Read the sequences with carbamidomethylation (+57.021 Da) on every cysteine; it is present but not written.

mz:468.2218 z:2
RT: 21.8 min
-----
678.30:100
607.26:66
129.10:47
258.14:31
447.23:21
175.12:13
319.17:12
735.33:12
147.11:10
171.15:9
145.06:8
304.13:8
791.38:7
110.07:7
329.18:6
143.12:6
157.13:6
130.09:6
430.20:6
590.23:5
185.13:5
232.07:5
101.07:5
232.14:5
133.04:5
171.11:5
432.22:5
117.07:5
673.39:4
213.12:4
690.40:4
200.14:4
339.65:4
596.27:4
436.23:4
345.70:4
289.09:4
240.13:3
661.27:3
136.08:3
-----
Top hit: SGLACQSGR (99%)
Mods: only the fixed ones | Mass error: -0.0 ppm | Share of listed intensity explained: 73% | Cleavages seen: 7 of 8 | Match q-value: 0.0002 | Order taken from the database: S1-G2
Peak annotations: 101.07 is Q immonium, 117.07 is a2, 133.04 is C(cam) immonium, 143.12 is internal-GL-CO, 145.06 is b2, 157.13 is internal-LA-CO, 171.11 is internal-GL, 175.12 is y1, 185.13 is internal-LA, 232.07 is internal-AC, 232.14 is y2, 240.13 is b3-H2O, 258.14 is b3, 289.09 is internal-CQ, 304.13 is y5²⁺, 319.17 is y3, 329.18 is b4, 339.65 is y6²⁺, 430.20 is y4-NH3, 447.23 is y4, 590.23 is y5-NH3, 607.26 is y5, 661.27 is y6-NH3, 678.30 is y6, 791.38 is y7

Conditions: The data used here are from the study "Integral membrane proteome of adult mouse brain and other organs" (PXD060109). The specimen is from Mus musculus. Recorded for this sample: genotype: wild type; material: intestine; extract: integral membrane fraction (carbonate-extracted); time: adult. Digested with trypsin.